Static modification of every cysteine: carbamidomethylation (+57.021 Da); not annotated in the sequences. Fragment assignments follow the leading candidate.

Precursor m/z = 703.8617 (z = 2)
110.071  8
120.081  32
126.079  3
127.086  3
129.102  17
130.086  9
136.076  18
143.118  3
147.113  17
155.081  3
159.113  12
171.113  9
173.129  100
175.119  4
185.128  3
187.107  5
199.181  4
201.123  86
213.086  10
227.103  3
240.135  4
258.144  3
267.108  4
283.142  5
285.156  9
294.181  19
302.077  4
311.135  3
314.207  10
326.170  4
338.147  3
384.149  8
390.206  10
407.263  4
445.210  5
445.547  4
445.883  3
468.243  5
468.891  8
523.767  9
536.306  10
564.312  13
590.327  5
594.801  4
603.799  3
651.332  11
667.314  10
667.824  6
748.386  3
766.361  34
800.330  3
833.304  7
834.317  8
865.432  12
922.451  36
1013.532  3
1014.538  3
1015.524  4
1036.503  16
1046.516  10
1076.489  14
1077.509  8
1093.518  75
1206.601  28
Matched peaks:
- 147.113: y1
- 294.181: y2
- 407.263: y3
- 536.306: y4
- 651.332: y5
- 766.361: y6
- 865.432: y7
- 922.451: y8
- 1036.503: y9
- 1093.518: y10
- 1206.601: y11
- 603.799: y11++
- 201.123: b2
- 314.207: b3
- 129.102: y1-H2O
- 130.086: y1-NH3
- 1076.489: y10-NH3
- 594.801: y11-H2O++
- 468.243: b5-NH3
- 173.129: a2
- 143.118: int. LG-CO
- 171.113: int. LG
- 285.156: int. LGN
- 120.081: F immonium
Rank 1: SLLGNGVDDEIFK
Estimated probability: 0.99
Could also be: none
Mods: none; Chemical formula: C62H99N15O22; Intensity explained: 70%; Neutral mass: 1405.709 Da; Order not shown by the fragments: S1-L2

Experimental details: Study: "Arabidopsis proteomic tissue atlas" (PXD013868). Taxon: Arabidopsis thaliana. Recorded for this sample: strain: Columbia-0; genotype: wild type. Digested with trypsin. MS/MS on Q Exactive HF, fragmentation by HCD.